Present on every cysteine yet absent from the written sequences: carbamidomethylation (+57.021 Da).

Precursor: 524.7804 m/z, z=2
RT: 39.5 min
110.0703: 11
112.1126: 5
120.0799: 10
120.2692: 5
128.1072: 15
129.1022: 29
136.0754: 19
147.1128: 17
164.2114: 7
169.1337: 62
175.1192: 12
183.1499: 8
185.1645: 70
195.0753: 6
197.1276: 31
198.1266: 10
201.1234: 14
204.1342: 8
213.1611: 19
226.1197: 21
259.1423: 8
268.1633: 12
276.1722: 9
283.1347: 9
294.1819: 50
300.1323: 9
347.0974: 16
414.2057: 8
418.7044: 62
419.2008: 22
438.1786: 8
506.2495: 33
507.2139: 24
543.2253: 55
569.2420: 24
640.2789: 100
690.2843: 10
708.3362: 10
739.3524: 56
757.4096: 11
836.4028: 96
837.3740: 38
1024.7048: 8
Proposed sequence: LVPVACDFK, 99%
Modified residues: only the fixed ones
Molecular formula: C48H77N11O13S
Calculated mass: 1047.5423 Da
Error: +3.8 ppm
Matched intensity: 65%
Measured neutral mass: 1047.546 Da
Assigned peaks: {"640.2789": "y5", "836.4028": "y7", "185.1645": "a2", "169.1337": "internal VP-CO", "418.7044": "y7(2+)", "739.3524": "y6", "543.2253": "internal PVACD", "294.1819": "y2", "197.1276": "internal VP", "129.1022": "y1-H2O", "569.2420": "y4", "213.1611": "b2", "147.1128": "y1", "120.0799": "immonium F", "276.1722": "y2-H2O"}

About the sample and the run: Trophosome proteins extracted, separated by SDS-PAGE, in-gel trypsin digested; LC-MS/MS on LTQ Orbitrap; Mascot search against host and symbiont databases, emPAI quantitation. Sample conditions: organism: Paraescarpia echinospica with endosymbiont; material: trophosome; setting: deep-sea cold seep. Cleavage enzyme: trypsin. Instrument of acquisition: LTQ Orbitrap.